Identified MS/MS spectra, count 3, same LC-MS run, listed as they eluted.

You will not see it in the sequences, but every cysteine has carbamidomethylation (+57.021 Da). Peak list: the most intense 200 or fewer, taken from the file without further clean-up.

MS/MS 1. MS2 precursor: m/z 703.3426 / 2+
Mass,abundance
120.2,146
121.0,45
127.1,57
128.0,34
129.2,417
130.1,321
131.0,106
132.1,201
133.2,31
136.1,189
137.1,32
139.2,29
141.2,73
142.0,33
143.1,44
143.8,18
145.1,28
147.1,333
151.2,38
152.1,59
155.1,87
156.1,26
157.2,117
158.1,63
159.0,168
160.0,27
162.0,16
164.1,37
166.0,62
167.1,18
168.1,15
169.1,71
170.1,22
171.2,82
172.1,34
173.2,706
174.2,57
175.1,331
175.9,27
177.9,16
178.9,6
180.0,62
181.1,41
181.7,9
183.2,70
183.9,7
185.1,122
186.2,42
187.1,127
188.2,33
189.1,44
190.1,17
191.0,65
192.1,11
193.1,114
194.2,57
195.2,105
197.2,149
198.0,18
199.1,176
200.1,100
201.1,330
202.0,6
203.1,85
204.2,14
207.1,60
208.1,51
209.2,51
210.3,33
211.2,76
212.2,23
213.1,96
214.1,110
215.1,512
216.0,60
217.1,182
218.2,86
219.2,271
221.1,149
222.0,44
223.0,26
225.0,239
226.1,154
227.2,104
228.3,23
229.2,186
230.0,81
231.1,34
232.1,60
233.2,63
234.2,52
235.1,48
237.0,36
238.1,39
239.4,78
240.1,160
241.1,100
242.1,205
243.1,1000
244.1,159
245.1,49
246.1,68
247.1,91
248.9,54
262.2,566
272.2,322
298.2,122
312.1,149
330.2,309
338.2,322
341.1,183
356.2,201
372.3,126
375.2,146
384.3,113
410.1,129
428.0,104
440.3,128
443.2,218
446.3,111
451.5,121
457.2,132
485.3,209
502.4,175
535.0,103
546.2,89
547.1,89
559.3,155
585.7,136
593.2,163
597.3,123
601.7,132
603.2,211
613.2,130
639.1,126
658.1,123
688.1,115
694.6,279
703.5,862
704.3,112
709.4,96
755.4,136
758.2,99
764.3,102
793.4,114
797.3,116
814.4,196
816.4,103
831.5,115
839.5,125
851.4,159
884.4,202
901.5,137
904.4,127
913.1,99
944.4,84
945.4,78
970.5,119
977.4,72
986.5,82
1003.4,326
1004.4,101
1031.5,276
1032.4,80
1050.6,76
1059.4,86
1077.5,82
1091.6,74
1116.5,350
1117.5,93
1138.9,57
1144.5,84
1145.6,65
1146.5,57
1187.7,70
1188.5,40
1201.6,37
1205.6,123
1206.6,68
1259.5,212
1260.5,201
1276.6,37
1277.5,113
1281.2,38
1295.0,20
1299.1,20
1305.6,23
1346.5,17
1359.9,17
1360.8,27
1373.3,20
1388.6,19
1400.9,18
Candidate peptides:
#1 MSHDAAALESFVK: 0.90
PTMs: none
From protein: Steroid Delta-isomerase (MSMEI_5120, I7GF19)
Neutral mass: 1404.671 Da
Stretches of unproven order: M1-S2, D4-A6, A7-L8, E9-F11
Annotated peaks:
ion	m/z
y1-H2O	129.2
y1	147.1
b2-H2O	201.1
b3-H2O	338.2
prec-H2O^2+	694.6
b2	219.2
a4	443.2
b12	1259.5
b12 isotope	1260.5
b3	356.2
y2-NH3	229.2
y3-H2O	375.2
Imm-F	120.2
b6	613.2
b8	797.3
y7	793.4
y10	1050.6
y11	1187.7
y2	246.1
a2	191.0

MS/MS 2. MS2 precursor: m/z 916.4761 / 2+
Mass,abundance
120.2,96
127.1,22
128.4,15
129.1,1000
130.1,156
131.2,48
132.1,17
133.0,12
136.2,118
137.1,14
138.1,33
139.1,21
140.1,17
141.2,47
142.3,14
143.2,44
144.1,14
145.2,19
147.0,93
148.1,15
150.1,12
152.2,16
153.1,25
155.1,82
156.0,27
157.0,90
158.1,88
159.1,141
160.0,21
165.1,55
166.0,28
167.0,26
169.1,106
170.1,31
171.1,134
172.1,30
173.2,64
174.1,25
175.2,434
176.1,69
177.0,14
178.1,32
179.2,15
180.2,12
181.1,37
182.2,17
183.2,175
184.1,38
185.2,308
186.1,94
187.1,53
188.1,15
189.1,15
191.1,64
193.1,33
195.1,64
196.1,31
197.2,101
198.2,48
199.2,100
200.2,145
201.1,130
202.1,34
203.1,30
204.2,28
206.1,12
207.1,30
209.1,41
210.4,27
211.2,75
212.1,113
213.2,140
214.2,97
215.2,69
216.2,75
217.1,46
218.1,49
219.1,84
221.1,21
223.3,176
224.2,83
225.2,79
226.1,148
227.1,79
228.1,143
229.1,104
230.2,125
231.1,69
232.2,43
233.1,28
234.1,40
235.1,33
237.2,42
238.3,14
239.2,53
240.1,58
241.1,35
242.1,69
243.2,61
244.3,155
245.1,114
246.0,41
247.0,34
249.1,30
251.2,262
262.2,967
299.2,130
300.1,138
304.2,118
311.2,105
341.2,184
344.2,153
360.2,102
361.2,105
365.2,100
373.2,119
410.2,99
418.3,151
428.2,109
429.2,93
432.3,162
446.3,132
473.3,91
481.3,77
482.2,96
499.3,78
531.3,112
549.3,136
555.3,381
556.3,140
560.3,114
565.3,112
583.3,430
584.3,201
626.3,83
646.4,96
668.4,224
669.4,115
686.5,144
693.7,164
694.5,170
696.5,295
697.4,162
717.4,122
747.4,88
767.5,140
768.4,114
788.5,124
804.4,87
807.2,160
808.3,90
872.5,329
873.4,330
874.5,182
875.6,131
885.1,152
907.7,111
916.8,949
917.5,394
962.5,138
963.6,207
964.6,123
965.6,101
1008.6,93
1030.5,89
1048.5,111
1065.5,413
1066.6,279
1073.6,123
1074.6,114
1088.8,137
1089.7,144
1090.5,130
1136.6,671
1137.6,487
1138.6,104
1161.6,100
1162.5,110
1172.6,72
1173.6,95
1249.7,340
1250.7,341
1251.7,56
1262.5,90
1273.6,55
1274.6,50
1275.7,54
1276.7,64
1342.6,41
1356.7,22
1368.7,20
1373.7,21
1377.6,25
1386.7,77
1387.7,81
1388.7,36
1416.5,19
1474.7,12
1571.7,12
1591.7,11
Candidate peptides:
#1 FAGGLHLAGFNTGVIDSR: 0.99
PTMs: none
From protein: CoA binding domain protein (MSMEI_0231, I7FVU5)
Neutral mass: 1830.938 Da
Stretches of unproven order: F1-A2, G3-L5, F10-N11, G13-V14, I15-D16
Annotated peaks:
ion	m/z
y2	262.2
y11	1136.6
y11 isotope	1137.6
y1	175.2
b6	583.3
y10	1065.5
a6	555.3
y12	1249.7
b7	696.5
y10 isotope	1066.6
a7	668.4
b6 isotope	584.3
b7 isotope	697.4
a5	418.3
b8	767.5
b5	446.3
b6-H2O	565.3
y10-NH3	1048.5
prec-H2O^2+	907.7
b5-H2O	428.2
y3-NH3	360.2
y6	646.4
y9	1008.6
y7	747.4
b2	219.1
y13 isotope	1387.7
y13	1386.7
a2	191.1
b14	1342.6
y13-H2O	1368.7

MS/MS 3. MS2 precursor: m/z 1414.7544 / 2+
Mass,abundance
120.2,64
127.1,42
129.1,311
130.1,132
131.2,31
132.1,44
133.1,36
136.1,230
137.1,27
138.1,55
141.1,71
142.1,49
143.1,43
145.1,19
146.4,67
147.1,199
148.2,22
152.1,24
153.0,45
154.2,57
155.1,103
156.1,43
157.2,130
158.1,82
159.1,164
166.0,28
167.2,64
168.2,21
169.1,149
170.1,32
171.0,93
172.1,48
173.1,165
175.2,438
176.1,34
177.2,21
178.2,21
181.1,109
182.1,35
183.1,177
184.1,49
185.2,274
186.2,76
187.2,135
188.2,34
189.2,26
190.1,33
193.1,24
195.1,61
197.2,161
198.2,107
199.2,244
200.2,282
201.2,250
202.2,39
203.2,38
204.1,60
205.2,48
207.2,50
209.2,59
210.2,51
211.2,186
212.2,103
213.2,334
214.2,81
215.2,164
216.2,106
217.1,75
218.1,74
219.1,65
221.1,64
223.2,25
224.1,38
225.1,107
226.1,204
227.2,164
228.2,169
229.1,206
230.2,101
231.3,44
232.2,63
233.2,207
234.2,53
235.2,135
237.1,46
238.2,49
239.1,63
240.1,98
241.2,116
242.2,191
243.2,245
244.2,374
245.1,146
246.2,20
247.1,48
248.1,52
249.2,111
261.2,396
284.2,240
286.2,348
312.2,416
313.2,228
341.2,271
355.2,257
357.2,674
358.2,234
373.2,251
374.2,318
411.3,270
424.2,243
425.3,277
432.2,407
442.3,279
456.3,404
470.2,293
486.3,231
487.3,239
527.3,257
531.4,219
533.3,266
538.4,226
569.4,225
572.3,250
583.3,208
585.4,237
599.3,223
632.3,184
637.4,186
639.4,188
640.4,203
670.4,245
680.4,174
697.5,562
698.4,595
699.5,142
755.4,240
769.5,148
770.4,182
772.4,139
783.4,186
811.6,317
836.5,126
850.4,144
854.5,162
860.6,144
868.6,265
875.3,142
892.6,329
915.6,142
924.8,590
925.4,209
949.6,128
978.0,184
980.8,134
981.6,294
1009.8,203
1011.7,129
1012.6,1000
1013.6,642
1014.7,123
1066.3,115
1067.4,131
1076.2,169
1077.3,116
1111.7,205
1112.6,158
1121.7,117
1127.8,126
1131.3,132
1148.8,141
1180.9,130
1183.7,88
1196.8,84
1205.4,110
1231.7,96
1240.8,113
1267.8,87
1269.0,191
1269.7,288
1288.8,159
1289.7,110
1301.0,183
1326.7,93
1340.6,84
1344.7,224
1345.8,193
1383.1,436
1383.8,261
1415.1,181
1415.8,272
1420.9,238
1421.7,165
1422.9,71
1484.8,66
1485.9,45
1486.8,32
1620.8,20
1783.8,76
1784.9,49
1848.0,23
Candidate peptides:
#1 LDGALVELGLPEHPM(ox)EVPAFPLLAQR: 0.99
PTMs: oxidation on M15
From protein: NADP-dependent alcohol dehydrogenase C 1 (adhc1, P0CH36)
Neutral mass: 2827.494 Da
Stretches of unproven order: L1-D2, P11-H13, P14-M15, A19-F20, P21-L22, A24-Q25
Annotated peaks:
ion	m/z
y9	1012.6
b4	357.2
y9 isotope	1013.6
b7	698.4
y16^2+	924.8
y6	697.5
y1	175.2
b3	286.2
y3	374.2
b8 or y14^2+	811.6
b10	981.6
b5	470.2
a5	442.3
b9	868.6
a7	670.4
y4	487.3
b4 isotope	358.2
b6	569.4
b13	1344.7
y5-NH3	583.3
b2	229.1
y10	1111.7
y18^2+	1009.8
b13 isotope	1345.8
b2-H2O	211.2
y24^2+	1301.0
b7-H2O or y6-NH3	680.4
y10 isotope	1112.6
y8	915.6
b7 isotope	699.5
y1-H2O	157.2
y11	1240.8
b13-H2O	1326.7
y13	1484.8
Imm-F	120.2
y13 isotope	1485.9
y16	1848.0

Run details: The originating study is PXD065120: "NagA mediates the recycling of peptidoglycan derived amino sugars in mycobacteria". organism=Mycolicibacterium smegmatis. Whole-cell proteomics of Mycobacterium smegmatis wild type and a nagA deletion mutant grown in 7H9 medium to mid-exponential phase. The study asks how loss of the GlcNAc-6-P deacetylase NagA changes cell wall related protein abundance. Experimental condition: material: whole cells; medium: Middlebrook 7H9; time: mid-exponential phase (OD600 0.8); genotype: nagA deletion mutant. The peptides come from proteins digested with trypsin. Measurements were performed with Orbitrap Fusion as the instrument. The fragment scans are low resolution (about ±0.5 m/z).